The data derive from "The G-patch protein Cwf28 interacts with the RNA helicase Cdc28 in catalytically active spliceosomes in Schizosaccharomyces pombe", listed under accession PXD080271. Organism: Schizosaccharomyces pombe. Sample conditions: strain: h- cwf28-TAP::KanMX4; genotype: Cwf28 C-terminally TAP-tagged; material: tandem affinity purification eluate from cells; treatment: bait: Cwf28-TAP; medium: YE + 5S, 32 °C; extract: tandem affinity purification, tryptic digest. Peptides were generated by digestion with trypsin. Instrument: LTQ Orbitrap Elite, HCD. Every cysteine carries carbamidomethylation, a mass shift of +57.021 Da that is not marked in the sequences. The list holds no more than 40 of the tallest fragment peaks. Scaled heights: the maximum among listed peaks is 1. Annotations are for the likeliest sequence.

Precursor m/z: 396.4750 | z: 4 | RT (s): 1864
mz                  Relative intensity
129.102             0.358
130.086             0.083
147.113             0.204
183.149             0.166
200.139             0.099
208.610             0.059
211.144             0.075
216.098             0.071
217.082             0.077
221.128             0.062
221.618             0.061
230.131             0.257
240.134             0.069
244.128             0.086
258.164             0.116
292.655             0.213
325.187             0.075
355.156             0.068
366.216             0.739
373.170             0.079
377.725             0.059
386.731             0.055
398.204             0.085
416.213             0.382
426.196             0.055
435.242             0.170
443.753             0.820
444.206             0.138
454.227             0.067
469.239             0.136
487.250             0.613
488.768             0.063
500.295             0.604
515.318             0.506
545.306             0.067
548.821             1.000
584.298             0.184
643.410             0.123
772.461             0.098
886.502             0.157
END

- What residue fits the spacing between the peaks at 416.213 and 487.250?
  Difference 71.037, in line with alanine (A) (residue mass 71.037).

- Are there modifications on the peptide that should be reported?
  No, nothing to report.

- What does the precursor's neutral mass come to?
  (m/z − 1.00728) × 4 = 1581.871 Da.

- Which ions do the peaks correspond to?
  - 129.102: y1-H2O
- 130.086: y1-NH3
- 147.113: y1
- 183.149: internal PL-CO
- 200.139: b2
- 208.610: b4²⁺
- 211.144: internal PL
- 217.082: internal SE
- 244.128: b5²⁺
- 258.164: y5²⁺
- 292.655: b6²⁺
- 325.187: internal PLN
- 366.216: y10³⁺
- 377.725: y7-H2O²⁺
- 386.731: y7²⁺
- 398.204: b4-H2O
- 416.213: b4
- 435.242: y8-NH3²⁺
- 443.753: y8²⁺
- 454.227: internal PLNE
- 469.239: b5-H2O
- 487.250: b5
- 500.295: y9²⁺
- 515.318: y5
- 548.821: y10²⁺
- 584.298: b6
- 643.410: y6
- 772.461: y7
- 886.502: y8

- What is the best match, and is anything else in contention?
  AKSEAPLNEKPATVK, 99%

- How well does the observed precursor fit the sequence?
  The calculated value is m/z 396.4754, and the resulting error is -1.1 ppm.

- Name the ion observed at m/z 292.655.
  m/z 292.655 is b6²⁺: the first 6 residues (AKSEAP), charge 2+.